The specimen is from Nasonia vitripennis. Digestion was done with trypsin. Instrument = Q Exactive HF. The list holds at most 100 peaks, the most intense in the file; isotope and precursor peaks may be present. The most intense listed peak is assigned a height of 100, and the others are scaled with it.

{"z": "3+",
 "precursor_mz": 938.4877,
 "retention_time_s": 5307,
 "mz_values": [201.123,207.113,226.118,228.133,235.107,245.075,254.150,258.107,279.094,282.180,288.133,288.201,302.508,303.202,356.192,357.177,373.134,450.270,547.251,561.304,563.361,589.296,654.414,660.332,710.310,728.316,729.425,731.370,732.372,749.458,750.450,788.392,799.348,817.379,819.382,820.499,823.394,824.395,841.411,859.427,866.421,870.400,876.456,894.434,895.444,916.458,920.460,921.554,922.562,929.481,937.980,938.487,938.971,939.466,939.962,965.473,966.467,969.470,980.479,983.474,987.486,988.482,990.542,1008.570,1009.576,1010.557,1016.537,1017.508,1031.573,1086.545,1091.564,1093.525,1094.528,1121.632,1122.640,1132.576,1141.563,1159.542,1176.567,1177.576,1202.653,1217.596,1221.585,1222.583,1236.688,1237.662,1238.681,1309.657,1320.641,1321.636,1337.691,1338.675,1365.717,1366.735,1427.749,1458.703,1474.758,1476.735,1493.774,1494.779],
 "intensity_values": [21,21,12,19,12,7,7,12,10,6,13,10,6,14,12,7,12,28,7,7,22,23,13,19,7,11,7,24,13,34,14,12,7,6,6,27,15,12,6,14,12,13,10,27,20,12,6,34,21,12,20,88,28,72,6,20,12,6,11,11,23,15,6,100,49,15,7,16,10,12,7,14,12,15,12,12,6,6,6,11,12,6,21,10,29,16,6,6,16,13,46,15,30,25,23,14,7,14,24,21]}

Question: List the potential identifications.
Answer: AYPAGSYLAAGAQVQEDISTASVIFGVK
Assignment confidence: 99%

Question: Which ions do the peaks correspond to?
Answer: y10 1008.570, precursor(3+) 938.487, y10 iso1 1009.576, y7 749.458, y9 921.554, y13 1365.717, y12 1236.688, y4 450.270, y8 820.499, b9 894.434, y14 1493.774, int(PAGSYL) 589.296, y5 563.361, a2 207.113, y9 iso1 922.562, y14 iso1 1494.779, b13 1221.585, int(IS) 201.123, b10 965.473, b9 iso1 895.444, int(QV) 228.133, b14 1320.641, b8 823.394, y3 303.202, y14-NH3 1476.735, b12 1093.525, b14 iso1 1321.636, b8 iso1 824.395, int(PAG) 226.118, b12 iso1 1094.528, y18-NH3(2+) 916.458, int(QE) 258.107, b10 iso1 966.467, b2 235.107, int(QVQ) 356.192, int(QED) 373.134, b13 iso1 1222.583, int(VQE) 357.177, b7 710.310, b6 547.251, int(ED) 245.075, y10-H2O 990.542, y5(2+) 282.180

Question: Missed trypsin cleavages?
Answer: Missed sites: 0.

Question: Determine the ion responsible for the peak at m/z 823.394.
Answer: You are looking at b8 at m/z 823.394, which corresponds to the first 8 residues (AYPAGSYL), charge 1+.